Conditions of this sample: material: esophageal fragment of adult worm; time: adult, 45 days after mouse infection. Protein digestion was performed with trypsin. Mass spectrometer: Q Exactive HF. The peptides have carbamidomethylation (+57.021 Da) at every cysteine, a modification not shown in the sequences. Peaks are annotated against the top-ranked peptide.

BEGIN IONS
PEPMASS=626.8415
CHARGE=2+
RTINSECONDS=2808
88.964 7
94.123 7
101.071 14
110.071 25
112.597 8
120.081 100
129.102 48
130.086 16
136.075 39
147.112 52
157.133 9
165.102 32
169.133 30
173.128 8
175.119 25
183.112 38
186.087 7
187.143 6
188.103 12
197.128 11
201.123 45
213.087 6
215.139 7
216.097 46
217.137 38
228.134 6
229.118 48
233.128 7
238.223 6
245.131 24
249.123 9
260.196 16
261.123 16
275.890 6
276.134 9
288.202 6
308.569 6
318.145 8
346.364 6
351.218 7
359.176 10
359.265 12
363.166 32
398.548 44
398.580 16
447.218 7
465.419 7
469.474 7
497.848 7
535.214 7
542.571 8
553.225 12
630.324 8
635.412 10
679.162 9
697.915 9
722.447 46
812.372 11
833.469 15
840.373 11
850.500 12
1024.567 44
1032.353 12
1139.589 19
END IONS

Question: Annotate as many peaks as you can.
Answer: 101.07 [immonium Q] | 129.10 [y1-H2O] | 130.09 [y1-NH3] | 136.08 [immonium Y] | 147.11 [y1] | 201.12 [a2] | 229.12 [b2] | 260.20 [y2] | 359.27 [y3] | 635.41 [y5] | 722.45 [y6] | 833.47 [y7-NH3] | 850.50 [y7] | 1024.57 [y9] | 1139.59 [y10]

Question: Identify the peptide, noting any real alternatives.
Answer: LDSSQSYIVIK
Confidence: very strong, 99%